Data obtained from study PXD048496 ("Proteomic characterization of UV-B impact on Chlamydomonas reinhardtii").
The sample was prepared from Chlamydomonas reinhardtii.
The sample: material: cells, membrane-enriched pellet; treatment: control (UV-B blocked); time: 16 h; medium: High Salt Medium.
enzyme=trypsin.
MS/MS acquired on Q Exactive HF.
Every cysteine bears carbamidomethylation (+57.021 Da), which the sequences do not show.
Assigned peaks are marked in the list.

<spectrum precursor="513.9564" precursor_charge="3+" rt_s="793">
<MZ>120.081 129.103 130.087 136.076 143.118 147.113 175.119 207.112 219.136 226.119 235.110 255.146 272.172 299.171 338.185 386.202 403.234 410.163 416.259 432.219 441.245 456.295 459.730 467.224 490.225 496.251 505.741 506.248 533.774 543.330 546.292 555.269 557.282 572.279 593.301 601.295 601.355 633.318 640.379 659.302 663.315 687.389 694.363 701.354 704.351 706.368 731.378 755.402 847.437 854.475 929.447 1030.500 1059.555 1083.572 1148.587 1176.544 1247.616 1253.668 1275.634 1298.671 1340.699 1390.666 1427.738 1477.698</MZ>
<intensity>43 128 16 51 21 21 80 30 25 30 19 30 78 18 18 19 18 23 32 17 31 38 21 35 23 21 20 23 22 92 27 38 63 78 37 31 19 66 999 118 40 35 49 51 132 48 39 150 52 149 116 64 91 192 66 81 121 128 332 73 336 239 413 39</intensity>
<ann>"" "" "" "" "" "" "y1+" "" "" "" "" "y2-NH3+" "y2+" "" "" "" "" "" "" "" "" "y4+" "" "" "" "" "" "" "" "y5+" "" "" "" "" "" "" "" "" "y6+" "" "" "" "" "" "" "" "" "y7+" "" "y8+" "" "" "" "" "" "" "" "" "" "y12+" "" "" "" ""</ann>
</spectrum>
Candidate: KLSDNKVDPSAIPR (confident)
Error: +3.7 ppm | Explained intensity: 30% | Protein: Hydroxyproline O-arabinosyltransferase-like domain-containing protein (CHLRE_12g531450v5, A8IVX4) | Taxon: Chlamydomonas reinhardtii